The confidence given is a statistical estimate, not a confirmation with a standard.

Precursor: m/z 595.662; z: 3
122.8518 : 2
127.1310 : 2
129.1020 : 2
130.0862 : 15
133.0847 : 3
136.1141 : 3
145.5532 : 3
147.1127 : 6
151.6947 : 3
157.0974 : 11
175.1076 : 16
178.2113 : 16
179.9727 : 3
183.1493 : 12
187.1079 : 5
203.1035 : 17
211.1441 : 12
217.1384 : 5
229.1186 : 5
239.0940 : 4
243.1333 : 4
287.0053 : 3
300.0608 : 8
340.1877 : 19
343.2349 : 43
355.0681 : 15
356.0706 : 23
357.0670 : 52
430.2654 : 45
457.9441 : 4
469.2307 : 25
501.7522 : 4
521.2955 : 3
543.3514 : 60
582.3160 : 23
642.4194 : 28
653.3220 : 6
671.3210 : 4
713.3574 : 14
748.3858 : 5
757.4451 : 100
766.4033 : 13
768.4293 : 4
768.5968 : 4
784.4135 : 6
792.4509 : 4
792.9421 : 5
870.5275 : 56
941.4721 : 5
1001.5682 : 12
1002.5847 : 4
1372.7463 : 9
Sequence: TTPLEELMLDVISPVK
Confidence: 99%
Other contenders: none close
Modified residues: none
Calculated monoisotopic mass: 1783.9641 Da
Explained intensity: 73%
Bonds covered: 11 of 15
Organism: Trichoplusia ni
Neutral mass: 1783.964 Da
Order not fixed by the main ion series: P3-L4, P14-V15
Fragment annotation:
122.8518 : 2 [?]
127.1310 : 2 [?]
129.1020 : 2 [y1-H2O]
130.0862 : 15 [y1-NH3]
133.0847 : 3 [?]
136.1141 : 3 [?]
145.5532 : 3 [?]
147.1127 : 6 [y1]
151.6947 : 3 [?]
157.0974 : 11 [?]
175.1076 : 16 [a2]
178.2113 : 16 [?]
179.9727 : 3 [?]
183.1493 : 12 [internal-PL-CO]
187.1079 : 5 [?]
203.1035 : 17 [b2]
211.1441 : 12 [internal-PL]
217.1384 : 5 [?]
229.1186 : 5 [internal-LD]
239.0940 : 4 [?]
243.1333 : 4 [internal-LE]
287.0053 : 3 [?]
300.0608 : 8 [?]
340.1877 : 19 [internal-PLE]
343.2349 : 43 [y3]
355.0681 : 15 [?]
356.0706 : 23 [?]
357.0670 : 52 [?]
430.2654 : 45 [y4]
457.9441 : 4 [?]
469.2307 : 25 [internal-PLEE]
501.7522 : 4 [?]
521.2955 : 3 [?]
543.3514 : 60 [y5]
582.3160 : 23 [internal-PLEEL]
642.4194 : 28 [y6]
653.3220 : 6 [b6-H2O]
671.3210 : 4 [b6]
713.3574 : 14 [internal-PLEELM]
748.3858 : 5 [?]
757.4451 : 100 [y7]
766.4033 : 13 [b7-H2O]
768.4293 : 4 [?]
768.5968 : 4 [?]
784.4135 : 6 [b7]
792.4509 : 4 [?]
792.9421 : 5 [?]
870.5275 : 56 [y8]
941.4721 : 5 [?]
1001.5682 : 12 [y9]
1002.5847 : 4 [?]
1372.7463 : 9 [y12]

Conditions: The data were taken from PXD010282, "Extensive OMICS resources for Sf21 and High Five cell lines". Organisms in this study: Spodoptera frugiperda and Trichoplusia ni. Recorded for this sample: strain: High Five; material: cells; extract: tryptic peptides, high pH reversed-phase prefractionated; method: MaxQuant Andromeda peak list, HCD FTMS. Digestion of the proteins employed trypsin. These are deconvoluted peaks, so an ion of higher charge, the precursor included, can appear at its 1+ m/z.